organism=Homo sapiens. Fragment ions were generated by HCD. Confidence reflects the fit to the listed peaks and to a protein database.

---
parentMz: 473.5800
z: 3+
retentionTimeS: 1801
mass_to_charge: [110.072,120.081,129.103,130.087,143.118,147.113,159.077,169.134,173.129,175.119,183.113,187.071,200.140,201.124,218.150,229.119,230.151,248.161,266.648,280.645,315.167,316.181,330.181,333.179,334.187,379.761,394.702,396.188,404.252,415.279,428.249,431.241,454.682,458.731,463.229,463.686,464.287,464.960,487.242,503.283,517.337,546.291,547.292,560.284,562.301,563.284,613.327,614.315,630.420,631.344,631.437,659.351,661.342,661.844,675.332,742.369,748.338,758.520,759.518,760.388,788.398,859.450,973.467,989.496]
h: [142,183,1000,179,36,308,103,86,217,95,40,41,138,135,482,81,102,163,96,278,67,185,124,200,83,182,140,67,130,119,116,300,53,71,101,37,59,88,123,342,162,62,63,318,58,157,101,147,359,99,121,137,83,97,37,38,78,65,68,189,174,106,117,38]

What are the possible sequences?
{"PPVHEVEQGIDAK": "99%"}

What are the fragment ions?
110.07: Imm-H, 129.10: y(1)-H2O, 130.09: y(1)-NH3, 147.11: y(1), 159.08: int(DA-CO), 187.07: int(DA), 200.14: y(2)-H2O, 201.12: y(2)-NH3, 218.15: y(2), 229.12: int(EV), 280.65: b(5)^2, 315.17: y(3)-H2O, 330.18: b(6)^2, 333.18: y(3), 334.19: int(PVH), 394.70: b(7)^2, 428.25: y(4)-H2O, 431.24: b(4), 458.73: b(8)^2, 463.23: int(PVHE), 487.24: b(9)^2, 503.28: y(5), 560.28: b(5), 562.30: int(PVHEV), 563.28: y(10)^2, 613.33: y(6)-H2O, 614.32: y(6)-NH3, 631.34: y(6), 659.35: b(6), 661.34: y(12)^2, 661.84: y(12)^2+i, 742.37: y(7)-H2O, 760.39: y(7), 788.40: b(7), 859.45: y(8), 973.47: b(9)

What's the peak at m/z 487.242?
Ion: b(9)^2. m/z: 487.242. Corresponds to the first 9 residues (PPVHEVEQG), charge 2+.

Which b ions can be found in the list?
b4, b5, b6, b7, b8 and b9.

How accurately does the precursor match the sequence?
The calculated m/z comes out at 473.5807, for an error of -1.4 ppm.

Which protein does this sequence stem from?
Enhancer of mRNA-decapping protein 3 (EDC3, Q96F86), residues 444 to 456.